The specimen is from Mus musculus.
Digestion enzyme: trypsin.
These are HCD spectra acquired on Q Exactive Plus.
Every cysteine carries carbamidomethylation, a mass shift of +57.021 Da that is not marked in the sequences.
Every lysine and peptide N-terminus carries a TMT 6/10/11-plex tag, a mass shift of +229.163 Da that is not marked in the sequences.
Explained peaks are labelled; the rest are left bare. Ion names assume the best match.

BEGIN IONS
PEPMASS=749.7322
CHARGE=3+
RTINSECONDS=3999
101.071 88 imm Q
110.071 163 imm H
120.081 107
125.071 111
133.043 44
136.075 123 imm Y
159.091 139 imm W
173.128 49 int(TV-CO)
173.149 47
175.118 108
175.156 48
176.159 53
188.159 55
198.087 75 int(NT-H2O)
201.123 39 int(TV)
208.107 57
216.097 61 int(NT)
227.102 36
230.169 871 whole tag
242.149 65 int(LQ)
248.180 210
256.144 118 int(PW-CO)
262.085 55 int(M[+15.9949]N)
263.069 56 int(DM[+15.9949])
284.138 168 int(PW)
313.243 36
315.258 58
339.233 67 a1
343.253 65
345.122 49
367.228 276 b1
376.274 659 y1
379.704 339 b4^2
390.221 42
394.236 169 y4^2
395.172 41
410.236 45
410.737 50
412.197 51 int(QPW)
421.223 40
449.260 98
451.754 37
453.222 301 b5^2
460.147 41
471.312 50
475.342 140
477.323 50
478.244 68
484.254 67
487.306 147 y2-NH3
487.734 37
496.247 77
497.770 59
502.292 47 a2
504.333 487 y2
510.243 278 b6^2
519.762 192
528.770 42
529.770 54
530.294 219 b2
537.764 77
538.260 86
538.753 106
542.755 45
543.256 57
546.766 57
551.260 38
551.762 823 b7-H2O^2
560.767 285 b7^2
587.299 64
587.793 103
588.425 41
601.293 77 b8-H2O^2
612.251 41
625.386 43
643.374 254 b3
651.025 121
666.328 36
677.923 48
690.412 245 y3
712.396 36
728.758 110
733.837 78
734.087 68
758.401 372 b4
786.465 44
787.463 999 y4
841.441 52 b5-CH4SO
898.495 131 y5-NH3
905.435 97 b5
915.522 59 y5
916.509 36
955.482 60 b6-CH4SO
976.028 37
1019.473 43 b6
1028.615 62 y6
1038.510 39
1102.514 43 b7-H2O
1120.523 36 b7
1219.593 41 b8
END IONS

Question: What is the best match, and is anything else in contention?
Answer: HYLDM[+15.9949]NTVLQPWQK
P(correct): 0.99

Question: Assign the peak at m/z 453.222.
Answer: mz=453.222; ion=b5^2; description=the first 5 residues (HYLDM), charge 2+

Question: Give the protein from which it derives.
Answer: E3 ubiquitin-protein ligase RNF213 (Rnf213, E9Q555), residues 3131 to 3144.